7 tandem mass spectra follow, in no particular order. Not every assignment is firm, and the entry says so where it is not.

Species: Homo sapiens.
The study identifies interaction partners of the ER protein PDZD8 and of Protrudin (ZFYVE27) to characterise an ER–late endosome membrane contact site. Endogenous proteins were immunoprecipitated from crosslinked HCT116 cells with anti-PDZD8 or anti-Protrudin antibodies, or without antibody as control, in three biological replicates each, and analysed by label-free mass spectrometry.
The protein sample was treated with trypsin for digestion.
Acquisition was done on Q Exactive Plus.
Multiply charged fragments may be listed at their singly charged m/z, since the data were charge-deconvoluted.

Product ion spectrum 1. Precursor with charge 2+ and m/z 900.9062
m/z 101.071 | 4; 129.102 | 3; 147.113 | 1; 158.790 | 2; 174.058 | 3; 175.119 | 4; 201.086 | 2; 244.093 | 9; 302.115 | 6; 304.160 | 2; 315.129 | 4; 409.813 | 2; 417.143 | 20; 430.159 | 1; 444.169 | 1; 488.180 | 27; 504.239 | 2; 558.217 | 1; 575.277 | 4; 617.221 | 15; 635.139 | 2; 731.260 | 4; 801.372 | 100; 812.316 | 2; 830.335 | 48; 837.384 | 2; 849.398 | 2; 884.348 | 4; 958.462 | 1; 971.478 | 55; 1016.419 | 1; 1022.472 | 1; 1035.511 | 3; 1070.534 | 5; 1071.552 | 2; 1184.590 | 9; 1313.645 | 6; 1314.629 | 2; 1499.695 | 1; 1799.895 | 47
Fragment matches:
y1	175.119
y2	304.160
y4	504.239
y5	575.277
y7	801.372
y9	971.478
y11	1184.590
y14	1499.695
b1	174.058
b2	302.115
b3	417.143
b4	488.180
b5	617.221
b6	731.260
b7	830.335
b7-H2O	812.316
b8-NH3	884.348
int. AE	201.086
int. QD	244.093
int. QDA	315.129
int. DAEN	430.159
int. QDAE	444.169
imm(Q)	101.071
Putative peptide: [+42.0106]-MQDAENVAVPEAAEER (prob. 99%)
Modified residues: acetylation on the N-terminus
Elemental formula: C73H117N21O30S
Mass error: -1.0 ppm
Protein match: Eukaryotic translation initiation factor 3 subunit B (EIF3B, P55884)
Protein's organism: Homo sapiens
Observed mass: 1799.798 Da
Residues the ladder does not order: A8-V9, P10-E11, A13-E14

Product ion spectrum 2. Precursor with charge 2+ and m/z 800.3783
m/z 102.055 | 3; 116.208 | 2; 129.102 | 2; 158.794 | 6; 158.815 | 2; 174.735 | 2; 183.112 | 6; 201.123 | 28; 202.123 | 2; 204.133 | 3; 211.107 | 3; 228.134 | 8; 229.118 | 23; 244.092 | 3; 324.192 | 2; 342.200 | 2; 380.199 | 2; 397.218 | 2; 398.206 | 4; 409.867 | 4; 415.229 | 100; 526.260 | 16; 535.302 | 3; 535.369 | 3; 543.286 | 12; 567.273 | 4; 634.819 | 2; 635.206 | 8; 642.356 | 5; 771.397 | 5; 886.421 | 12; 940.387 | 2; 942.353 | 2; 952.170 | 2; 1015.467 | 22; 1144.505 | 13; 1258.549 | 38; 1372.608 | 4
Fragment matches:
y2	204.133
y4	415.229
y5	543.286
y6	642.356
y7	771.397
y8	886.421
y9	1015.467
y10	1144.505
y11	1258.549
b2	229.118
b3	342.200
y1-H2O	129.102
y4-H2O	397.218
y4-NH3	398.206
y5-NH3	526.260
b2-H2O	211.107
b3-H2O	324.192
b5-H2O	567.273
b8-H2O	940.387
a1	102.055
a2	201.123
int. LN	228.134
int. NE	244.092
Putative peptide: EVLNEEDEVQPNGK (prob. 99%)
Modified residues: none
Elemental formula: C66H106N18O28
Mass error: -0.2 ppm
Protein match: Fatty acid CoA ligase Acsl3 (ACSL3, O95573)
Protein's organism: Homo sapiens
Observed mass: 1598.742 Da
Residues the ladder does not order: E1-V2, P11-N12, G13-K14

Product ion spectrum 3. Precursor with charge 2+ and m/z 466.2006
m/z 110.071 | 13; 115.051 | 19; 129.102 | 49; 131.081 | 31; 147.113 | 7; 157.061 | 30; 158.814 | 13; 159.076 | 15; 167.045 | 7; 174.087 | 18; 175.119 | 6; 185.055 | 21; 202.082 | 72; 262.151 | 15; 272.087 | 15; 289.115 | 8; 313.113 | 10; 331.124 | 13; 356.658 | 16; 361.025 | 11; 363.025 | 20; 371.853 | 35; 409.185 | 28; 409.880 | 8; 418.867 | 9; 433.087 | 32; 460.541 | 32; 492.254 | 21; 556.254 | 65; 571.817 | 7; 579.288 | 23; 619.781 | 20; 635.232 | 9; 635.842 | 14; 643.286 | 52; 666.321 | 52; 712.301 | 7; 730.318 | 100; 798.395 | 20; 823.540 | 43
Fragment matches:
y1	175.119
y2	262.151
y3	409.185
y4	556.254
y5	643.286
y6	730.318
b2	202.082
b3	289.115
y4-CH4SO	492.254
y5-CH4SO	579.288
y6-CH4SO	666.321
y6-H2O	712.301
y6-H2O++	356.658
b2-NH3	185.055
b3-NH3	272.087
a2	174.087
Putative peptide: SNSSFM[+15.9949]SR (prob. 99%)
Modified residues: oxidation on M6
Elemental formula: C36H58N12O15S
Mass error: +0.1 ppm
Protein match: Extended synaptotagmin-1 (ESYT1, Q9BSJ8)
Protein's organism: Homo sapiens
Observed mass: 930.387 Da
Residues the ladder does not order: S1-N2

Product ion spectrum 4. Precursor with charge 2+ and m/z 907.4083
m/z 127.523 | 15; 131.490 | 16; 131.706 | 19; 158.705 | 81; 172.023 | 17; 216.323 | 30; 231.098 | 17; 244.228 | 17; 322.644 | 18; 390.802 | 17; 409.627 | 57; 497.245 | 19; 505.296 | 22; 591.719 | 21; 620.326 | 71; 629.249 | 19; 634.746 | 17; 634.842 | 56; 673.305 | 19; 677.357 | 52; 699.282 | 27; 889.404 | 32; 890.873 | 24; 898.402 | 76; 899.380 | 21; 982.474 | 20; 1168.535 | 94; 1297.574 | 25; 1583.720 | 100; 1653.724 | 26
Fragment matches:
y4	505.296
y5	620.326
y8	982.474
y10	1168.535
y11	1297.574
y14	1583.720
b2	231.098
b6-NH3	629.249
b7-H2O	699.282
precursor-H2O++	898.402
Putative peptide: TEGTQEADQYADEKTK (prob. 90%)
Modified residues: none
Elemental formula: C74H116N20O33
Mass error: +0.4 ppm
Protein match: A-kinase anchor protein 12 (AKAP12, Q02952)
Protein's organism: Homo sapiens
Observed mass: 1812.802 Da
Residues the ladder does not order: T1-E2, G3-Q5, A7-D8, Q9-A11, E13-K16

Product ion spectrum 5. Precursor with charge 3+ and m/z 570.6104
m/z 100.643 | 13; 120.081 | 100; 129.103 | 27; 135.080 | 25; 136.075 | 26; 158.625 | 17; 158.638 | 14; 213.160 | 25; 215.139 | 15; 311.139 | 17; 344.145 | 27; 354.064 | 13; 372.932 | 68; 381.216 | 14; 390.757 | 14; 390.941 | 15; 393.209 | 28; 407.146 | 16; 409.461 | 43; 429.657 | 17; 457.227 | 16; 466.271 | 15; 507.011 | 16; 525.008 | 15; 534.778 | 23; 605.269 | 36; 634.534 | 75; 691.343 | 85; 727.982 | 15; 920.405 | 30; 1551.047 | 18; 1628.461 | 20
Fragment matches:
y3	381.216
y5	691.343
b5	605.269
b8	920.405
y1-H2O	129.103
imm(F)	120.081
imm(Y)	136.075
Putative peptide: GRDFELSDVFYFSK (prob. 90%)
Modified residues: none
Elemental formula: C80H112N18O24
Mass error: -0.2 ppm
Protein match: Glycerol-3-phosphate acyltransferase 3 (GPAT3, Q53EU6)
Protein's organism: Homo sapiens
Observed mass: 1708.809 Da
Residues the ladder does not order: G1-E5, L6-D8, F10-Y11, F12-K14

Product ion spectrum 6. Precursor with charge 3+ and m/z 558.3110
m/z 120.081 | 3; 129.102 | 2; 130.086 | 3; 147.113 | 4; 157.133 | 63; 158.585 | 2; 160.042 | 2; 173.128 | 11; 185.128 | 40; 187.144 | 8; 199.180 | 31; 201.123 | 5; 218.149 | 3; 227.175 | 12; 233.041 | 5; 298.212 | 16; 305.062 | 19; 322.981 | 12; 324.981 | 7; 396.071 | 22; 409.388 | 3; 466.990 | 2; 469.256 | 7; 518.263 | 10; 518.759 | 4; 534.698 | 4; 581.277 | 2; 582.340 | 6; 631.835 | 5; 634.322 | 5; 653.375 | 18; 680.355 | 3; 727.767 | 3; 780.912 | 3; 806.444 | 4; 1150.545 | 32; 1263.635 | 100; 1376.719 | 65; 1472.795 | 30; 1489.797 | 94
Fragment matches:
y3	469.256
y4	582.340
y5	653.375
y11++	631.835
y13	1472.795
b2	201.123
a2	173.128
imm(F)	120.081
Putative peptide: LSPISHGNTIALFFR (prob. 90%)
Modified residues: none
Elemental formula: C78H121N21O20
Mass error: +0.9 ppm
Protein match: Ribosome quality control complex subunit TCF25 (TCF25, Q9BQ70)
Protein's organism: Homo sapiens
Observed mass: 1671.911 Da
Residues the ladder does not order: L1-S2, P3-I4, S5-I10, F13-R15

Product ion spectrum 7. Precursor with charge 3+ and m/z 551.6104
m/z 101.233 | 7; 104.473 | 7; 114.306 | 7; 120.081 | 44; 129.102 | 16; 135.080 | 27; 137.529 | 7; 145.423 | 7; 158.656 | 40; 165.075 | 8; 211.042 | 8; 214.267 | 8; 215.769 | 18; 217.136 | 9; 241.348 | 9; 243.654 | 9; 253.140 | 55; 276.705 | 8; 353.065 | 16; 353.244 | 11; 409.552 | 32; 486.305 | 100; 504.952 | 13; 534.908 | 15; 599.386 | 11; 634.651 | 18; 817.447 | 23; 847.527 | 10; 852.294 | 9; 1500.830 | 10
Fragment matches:
y4	486.305
y4++	243.654
y5	599.386
y7	817.447
Putative peptide: TC[+57.0215]NM[+15.9949]TVLSMLPTLR (prob. 55%) / TC[+57.0215]NMTVLSM[+15.9949]LPTLR (prob. 5%) / other (prob. 40%)
Observed mass: 1651.809 Da